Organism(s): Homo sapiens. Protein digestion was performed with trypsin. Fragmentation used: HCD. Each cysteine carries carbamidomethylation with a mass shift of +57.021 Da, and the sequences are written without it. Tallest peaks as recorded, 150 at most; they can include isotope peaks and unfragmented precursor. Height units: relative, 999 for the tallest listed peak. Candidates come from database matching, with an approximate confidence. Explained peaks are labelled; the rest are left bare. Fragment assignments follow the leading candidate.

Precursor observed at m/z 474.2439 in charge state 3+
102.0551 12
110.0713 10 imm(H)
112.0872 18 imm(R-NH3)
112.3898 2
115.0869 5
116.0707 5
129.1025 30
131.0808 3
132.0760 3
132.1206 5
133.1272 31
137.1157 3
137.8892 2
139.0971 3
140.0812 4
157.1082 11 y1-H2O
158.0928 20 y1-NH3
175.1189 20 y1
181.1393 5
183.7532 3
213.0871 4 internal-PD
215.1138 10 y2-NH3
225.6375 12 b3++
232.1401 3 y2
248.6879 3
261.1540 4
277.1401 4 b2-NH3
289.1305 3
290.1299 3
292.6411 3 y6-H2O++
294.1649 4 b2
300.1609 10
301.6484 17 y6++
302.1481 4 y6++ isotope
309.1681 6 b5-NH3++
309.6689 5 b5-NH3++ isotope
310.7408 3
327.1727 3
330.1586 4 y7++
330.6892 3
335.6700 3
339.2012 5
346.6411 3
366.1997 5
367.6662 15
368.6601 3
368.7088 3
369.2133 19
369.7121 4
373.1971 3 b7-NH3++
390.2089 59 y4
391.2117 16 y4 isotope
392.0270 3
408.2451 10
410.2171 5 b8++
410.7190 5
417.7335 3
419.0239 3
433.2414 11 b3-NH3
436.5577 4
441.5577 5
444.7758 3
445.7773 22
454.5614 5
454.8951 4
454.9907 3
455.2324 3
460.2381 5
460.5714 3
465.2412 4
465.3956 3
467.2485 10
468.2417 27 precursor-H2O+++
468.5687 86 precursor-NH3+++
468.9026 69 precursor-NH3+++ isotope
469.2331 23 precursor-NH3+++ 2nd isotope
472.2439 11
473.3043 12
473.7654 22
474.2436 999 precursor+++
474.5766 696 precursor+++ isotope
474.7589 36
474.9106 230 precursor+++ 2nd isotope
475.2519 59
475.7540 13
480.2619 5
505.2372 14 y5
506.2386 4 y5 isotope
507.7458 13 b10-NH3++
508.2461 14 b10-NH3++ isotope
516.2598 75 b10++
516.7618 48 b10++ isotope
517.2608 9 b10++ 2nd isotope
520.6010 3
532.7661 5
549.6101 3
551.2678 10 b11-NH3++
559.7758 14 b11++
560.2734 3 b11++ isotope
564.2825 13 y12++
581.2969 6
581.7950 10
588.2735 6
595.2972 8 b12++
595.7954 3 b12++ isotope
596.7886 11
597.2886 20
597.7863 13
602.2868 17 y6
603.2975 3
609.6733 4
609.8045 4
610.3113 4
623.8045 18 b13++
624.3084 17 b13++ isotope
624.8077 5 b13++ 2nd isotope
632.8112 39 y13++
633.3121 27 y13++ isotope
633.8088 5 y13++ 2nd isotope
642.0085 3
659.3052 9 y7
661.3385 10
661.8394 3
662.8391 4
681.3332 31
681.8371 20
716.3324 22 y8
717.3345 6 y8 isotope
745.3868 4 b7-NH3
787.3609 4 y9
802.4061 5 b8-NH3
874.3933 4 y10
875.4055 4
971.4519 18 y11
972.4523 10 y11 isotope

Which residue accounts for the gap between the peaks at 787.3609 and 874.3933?
Delta = 87.0324; match: serine (S) (residue mass 87.0320).

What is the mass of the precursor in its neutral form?
1419.710 Da. Working: subtract the proton mass 1.00728 from the m/z, then multiply by 3.

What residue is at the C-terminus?
Arginine, written R.

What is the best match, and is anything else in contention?
  RHRPSAGGPDSAGR (prob. 0.99)